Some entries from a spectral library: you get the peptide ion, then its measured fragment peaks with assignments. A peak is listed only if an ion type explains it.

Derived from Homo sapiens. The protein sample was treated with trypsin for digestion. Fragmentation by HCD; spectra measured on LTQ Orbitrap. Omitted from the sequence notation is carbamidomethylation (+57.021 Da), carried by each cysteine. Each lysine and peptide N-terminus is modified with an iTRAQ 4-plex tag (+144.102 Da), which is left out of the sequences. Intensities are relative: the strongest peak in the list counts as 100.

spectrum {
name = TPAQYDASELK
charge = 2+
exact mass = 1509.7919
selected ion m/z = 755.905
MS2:
136.076 : 10 = immonium Y
141.102 : 14 = int PA-CO
145.108 : 24 = intact tag
169.097 : 12 = int PA
218.162 : 51 = a1
246.157 : 15 = b1
274.189 : 5 = y1-NH3
291.216 : 78 = y1
297.156 : 16 = int PAQ
386.253 : 5 = a3
404.300 : 100 = y2
414.248 : 21 = b3
514.310 : 6 = a4
515.333 : 16 = y3-H2O
533.344 : 14 = y3
540.278 : 5 = y8-H2O 2+
542.307 : 21 = b4
575.248 : 8 = int PAQYD
620.375 : 37 = y4
633.330 : 11 = y10 2+
691.412 : 63 = y5
705.372 : 4 = b5
746.900 : 14 = p-H2O 2+
806.439 : 15 = y6
820.397 : 6 = b6
969.501 : 7 = y7
}
ID confidence: 99%

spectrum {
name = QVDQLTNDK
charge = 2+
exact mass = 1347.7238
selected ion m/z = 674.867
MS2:
145.108 : 23 = intact tag
244.092 : 2 = int DQ
245.173 : 5 = a1
273.168 : 17 = b1
274.189 : 4 = y1-NH3
291.215 : 100 = y1
372.237 : 8 = b2
406.242 : 14 = y2
470.237 : 12 = b3-NH3
487.264 : 65 = b3
503.258 : 4 = y3-NH3
520.285 : 17 = y3
587.325 : 2 = a4
598.296 : 2 = b4-NH3
615.322 : 21 = b4
621.333 : 31 = y4
665.862 : 6 = p-H2O 2+
666.357 : 25 = p-NH3 2+
700.415 : 2 = a5
728.406 : 9 = b5
734.417 : 12 = y5
844.463 : 2 = y6-H2O
845.449 : 6 = y6-NH3
862.475 : 6 = y6
977.499 : 3 = y7
1058.523 : 4 = b8
1076.565 : 2 = y8
}
ID confidence: 99%

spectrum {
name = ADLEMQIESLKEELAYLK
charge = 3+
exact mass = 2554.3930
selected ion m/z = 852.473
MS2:
136.075 : 19 = immonium Y
145.108 : 20 = intact tag
291.216 : 100 = y1
331.175 : 76 = b2
404.300 : 70 = y2
416.265 : 19 = a3
444.258 : 48 = b3
567.365 : 26 = y3
573.300 : 58 = b4
638.400 : 25 = y4
641.388 : 16 = y8 2+
704.347 : 18 = b5
832.400 : 16 = b6
}
ID confidence: 99%